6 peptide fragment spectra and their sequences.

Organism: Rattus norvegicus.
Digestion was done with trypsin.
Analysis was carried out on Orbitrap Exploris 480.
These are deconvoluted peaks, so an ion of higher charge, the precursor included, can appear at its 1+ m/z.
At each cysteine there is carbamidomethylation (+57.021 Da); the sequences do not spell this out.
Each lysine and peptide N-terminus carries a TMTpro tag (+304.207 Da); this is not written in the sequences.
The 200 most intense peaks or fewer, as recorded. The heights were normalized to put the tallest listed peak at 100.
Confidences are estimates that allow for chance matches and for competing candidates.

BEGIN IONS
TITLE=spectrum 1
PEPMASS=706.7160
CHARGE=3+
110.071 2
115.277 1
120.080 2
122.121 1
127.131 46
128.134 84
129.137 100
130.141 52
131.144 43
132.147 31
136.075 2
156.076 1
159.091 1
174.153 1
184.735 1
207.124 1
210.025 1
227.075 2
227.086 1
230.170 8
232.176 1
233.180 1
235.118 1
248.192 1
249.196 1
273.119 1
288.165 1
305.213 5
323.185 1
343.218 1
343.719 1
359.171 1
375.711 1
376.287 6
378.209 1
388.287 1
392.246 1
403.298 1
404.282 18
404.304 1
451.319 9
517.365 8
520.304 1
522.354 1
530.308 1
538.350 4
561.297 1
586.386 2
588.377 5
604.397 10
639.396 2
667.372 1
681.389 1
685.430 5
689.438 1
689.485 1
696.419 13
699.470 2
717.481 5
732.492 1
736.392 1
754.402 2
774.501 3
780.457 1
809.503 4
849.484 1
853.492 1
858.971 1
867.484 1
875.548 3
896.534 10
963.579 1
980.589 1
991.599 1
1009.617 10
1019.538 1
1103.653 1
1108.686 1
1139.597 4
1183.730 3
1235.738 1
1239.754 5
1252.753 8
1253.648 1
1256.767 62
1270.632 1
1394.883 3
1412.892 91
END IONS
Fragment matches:
mz,ion
110.071,H immonium
120.080,F immonium
127.131,reporter ion
128.134,reporter ion
129.137,reporter ion
130.141,reporter ion
131.144,reporter ion
132.147,reporter ion
136.075,Y immonium
305.213,whole tag
343.218,y3^2
392.246,b1
451.319,y1
520.304,b2
588.377,y2
667.372,b3
685.430,y3
736.392,b4-H2O
754.402,b4
849.484,b5-H2O
867.484,b5
1139.597,b8
1270.632,b9
Top hit: SQFSLTNGMYPHK, 0.90
Order taken from the database: T6-G8

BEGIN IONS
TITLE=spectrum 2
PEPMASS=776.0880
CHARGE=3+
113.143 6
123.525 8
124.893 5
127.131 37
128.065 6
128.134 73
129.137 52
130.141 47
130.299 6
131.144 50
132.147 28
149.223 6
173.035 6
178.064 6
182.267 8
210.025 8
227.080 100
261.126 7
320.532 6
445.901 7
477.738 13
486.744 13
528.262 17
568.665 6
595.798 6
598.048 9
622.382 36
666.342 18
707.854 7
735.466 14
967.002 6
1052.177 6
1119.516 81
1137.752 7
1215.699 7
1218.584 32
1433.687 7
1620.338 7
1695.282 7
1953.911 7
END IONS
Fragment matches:
mz,ion
127.131,reporter ion
128.134,reporter ion
129.137,reporter ion
130.141,reporter ion
131.144,reporter ion
132.147,reporter ion
261.126,IM[+15.9949] internal
477.738,b6-H2O^2
486.744,b6^2
622.382,y3
666.342,b9^2
735.466,y4
1119.516,b7
1218.584,b8
Top hit: QHSNSNM[+15.9949]VIM[+15.9949]LIGNK, 0.90
Order taken from the database: Q1-N6, M10-L11, G13-K15

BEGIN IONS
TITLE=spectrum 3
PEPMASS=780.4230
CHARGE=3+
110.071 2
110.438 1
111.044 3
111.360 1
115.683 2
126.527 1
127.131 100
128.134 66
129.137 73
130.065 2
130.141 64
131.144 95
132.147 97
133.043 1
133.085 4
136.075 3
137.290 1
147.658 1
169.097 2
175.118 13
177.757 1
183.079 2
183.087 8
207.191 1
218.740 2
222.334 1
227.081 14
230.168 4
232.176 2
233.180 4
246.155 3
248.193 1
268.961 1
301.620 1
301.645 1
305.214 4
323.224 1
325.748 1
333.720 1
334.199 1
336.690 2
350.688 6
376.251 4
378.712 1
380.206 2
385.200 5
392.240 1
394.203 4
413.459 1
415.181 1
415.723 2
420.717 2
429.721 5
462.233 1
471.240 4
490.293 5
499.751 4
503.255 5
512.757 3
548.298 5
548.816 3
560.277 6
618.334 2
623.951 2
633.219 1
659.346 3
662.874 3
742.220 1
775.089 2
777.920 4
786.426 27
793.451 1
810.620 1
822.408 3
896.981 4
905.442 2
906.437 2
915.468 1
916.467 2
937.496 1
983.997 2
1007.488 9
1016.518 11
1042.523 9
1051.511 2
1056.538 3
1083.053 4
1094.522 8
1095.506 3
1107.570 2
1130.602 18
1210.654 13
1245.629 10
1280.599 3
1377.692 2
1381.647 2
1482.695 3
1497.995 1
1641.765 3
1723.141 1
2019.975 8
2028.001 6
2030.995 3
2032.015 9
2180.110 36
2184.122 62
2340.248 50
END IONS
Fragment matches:
mz,ion
127.131,reporter ion
128.134,reporter ion
129.137,reporter ion
130.141,reporter ion
131.144,reporter ion
132.147,reporter ion
133.043,C(cam) immonium
175.118,y1
305.214,whole tag
376.251,b1
385.200,y7-NH3^2
499.751,y9-H2O^2
548.298,b3
618.334,y5
786.426,y7
915.468,y8
916.467,y8+i
1016.518,y9
1210.654,b6
Top hit: AGDKDDITEPAVCALR, 0.99
Order taken from the database: G2-D3, K4-D6, P10-A11, V12-L15

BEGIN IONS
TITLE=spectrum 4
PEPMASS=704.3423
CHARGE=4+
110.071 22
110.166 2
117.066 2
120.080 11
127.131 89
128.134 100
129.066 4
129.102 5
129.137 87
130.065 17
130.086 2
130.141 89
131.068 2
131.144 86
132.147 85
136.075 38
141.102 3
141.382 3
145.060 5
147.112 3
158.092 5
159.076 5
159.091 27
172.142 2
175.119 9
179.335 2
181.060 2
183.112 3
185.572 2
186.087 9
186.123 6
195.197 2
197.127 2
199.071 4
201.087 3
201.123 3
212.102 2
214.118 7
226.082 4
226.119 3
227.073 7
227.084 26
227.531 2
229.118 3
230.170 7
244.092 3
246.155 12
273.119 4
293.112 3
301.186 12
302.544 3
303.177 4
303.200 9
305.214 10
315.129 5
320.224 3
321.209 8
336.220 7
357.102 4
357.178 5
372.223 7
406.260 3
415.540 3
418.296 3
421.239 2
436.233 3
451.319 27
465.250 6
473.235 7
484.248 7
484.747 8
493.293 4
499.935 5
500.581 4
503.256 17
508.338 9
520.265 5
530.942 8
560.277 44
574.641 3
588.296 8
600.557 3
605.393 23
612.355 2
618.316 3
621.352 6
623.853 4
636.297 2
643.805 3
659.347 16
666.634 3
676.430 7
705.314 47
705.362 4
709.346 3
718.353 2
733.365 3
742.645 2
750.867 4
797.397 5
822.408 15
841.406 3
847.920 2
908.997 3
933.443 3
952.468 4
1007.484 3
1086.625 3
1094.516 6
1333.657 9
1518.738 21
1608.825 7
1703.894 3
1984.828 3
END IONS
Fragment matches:
mz,ion
110.071,H immonium
127.131,reporter ion
128.134,reporter ion
129.137,reporter ion
130.141,reporter ion
131.144,reporter ion
132.147,reporter ion
136.075,Y immonium
158.092,y1-NH3
159.091,W immonium
175.119,y1
186.087,GGA internal
214.118,VGG internal
246.155,y2
273.119,SGQ internal
305.214,whole tag
315.129,GGAE internal
503.256,y5
560.277,y6
659.347,y7
822.408,y8
933.443,y9-NH3
1007.484,y10
1094.516,y11
Top hit: NNYRNAHSATTWSGQYVGGAEAR, 0.90
Order taken from the database: N1-W12, G14-Q15, G19-E21

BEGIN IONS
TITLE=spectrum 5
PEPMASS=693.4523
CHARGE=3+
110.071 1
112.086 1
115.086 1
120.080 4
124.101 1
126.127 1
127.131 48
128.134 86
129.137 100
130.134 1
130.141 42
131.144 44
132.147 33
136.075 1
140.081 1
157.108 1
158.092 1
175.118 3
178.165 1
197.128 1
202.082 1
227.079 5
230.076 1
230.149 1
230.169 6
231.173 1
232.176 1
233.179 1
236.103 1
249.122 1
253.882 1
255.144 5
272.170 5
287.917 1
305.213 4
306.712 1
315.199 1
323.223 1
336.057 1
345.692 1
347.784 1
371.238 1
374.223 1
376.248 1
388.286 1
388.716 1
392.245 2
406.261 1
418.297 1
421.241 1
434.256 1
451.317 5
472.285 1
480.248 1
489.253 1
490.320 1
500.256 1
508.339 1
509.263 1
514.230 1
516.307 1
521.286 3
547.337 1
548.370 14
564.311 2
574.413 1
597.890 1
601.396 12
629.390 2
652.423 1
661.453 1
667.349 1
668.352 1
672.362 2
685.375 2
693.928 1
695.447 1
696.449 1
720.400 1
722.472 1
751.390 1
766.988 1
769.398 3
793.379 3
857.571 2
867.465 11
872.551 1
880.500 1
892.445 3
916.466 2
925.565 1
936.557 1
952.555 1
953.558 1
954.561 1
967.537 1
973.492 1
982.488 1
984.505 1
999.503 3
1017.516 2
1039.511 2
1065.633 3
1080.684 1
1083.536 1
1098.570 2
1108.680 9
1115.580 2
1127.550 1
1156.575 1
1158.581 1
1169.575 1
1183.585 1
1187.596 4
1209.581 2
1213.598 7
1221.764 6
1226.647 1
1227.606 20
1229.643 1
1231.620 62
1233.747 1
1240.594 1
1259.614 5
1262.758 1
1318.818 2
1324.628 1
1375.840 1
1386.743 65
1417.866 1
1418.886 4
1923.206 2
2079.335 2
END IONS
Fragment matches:
mz,ion
126.127,reporter ion
127.131,reporter ion
128.134,reporter ion
129.137,reporter ion
130.134,reporter ion
130.141,reporter ion
131.144,reporter ion
132.147,reporter ion
305.213,whole tag
418.297,b1
451.317,y1
490.320,b3^2
548.370,y2
661.453,y3
857.571,y5
1080.684,a4
1108.680,b4
1221.764,b5
1318.818,b6
Top hit: LKEELPVIPK, 0.90
Order taken from the database: K2-E3

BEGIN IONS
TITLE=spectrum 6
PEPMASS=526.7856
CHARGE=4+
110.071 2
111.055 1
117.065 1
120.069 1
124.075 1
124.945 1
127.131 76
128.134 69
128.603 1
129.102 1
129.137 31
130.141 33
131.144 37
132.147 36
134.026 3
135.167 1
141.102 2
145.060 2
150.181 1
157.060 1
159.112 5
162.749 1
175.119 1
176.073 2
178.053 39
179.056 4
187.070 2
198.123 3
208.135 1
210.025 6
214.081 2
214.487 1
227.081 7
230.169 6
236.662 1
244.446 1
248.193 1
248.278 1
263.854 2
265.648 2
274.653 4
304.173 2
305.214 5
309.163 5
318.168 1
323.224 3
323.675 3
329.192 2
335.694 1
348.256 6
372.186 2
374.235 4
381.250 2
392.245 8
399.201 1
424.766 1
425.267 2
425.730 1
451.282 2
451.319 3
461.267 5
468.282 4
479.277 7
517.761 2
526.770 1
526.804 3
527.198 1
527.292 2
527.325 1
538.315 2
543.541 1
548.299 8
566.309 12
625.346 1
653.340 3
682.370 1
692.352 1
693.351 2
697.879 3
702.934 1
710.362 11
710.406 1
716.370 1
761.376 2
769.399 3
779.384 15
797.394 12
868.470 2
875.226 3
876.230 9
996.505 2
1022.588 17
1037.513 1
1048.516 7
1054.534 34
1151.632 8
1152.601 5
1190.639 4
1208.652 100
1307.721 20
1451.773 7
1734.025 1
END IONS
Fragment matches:
mz,ion
117.065,SG-CO internal
127.131,reporter ion
128.134,reporter ion
129.137,reporter ion
130.141,reporter ion
131.144,reporter ion
132.147,reporter ion
145.060,SG internal
175.119,y1
187.070,GE internal
305.214,whole tag
329.192,y3
381.250,y4^2
392.245,b1
424.766,y5^2
451.282,a2
461.267,b2-H2O
468.282,y6^2
479.277,b2
538.315,a3
548.299,b3-H2O
566.309,b3
625.346,a4
653.340,b4
682.370,a5
692.352,b5-H2O
697.879,y11^2
710.362,b5
769.399,a6
779.384,b6-H2O
797.394,b6
1022.588,y7
1151.632,y8
1190.639,y9-H2O
1208.652,y9
1307.721,y10
1451.773,y12
Top hit: SSSSGSVGESSSKGPR, 0.99
Order taken from the database: G14-P15